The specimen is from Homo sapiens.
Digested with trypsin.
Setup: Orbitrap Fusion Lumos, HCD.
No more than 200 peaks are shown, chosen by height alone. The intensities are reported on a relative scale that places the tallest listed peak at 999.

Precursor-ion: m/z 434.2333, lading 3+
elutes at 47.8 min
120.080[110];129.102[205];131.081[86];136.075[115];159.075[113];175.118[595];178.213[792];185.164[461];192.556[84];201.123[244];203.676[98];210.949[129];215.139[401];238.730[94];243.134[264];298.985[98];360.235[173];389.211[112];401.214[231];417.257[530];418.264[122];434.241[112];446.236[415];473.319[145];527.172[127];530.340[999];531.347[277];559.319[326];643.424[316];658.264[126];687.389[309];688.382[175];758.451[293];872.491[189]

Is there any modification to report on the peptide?
Yes. Reportable: a diglycine remnant of ubiquitin on K9.

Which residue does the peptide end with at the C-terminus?
It is arginine (R).

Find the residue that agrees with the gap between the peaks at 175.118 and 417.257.
Gap 242.139: lysine (K) with a diglycine remnant of ubiquitin, residue mass 242.138.

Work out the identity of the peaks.
y1 +R = 175.118 | y2 +K[GG] = 417.257 | y3 +L = 530.340 | y4 +L = 643.424 | y5 +D = 758.451 | y6 +N = 872.491 | b2 +LE = 243.134 | b6 = 658.264 | a2 = 215.139 | y2 isotope = 418.264 | y3 isotope = 531.347

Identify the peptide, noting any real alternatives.
LEGENDLLK[GG]R (almost certain)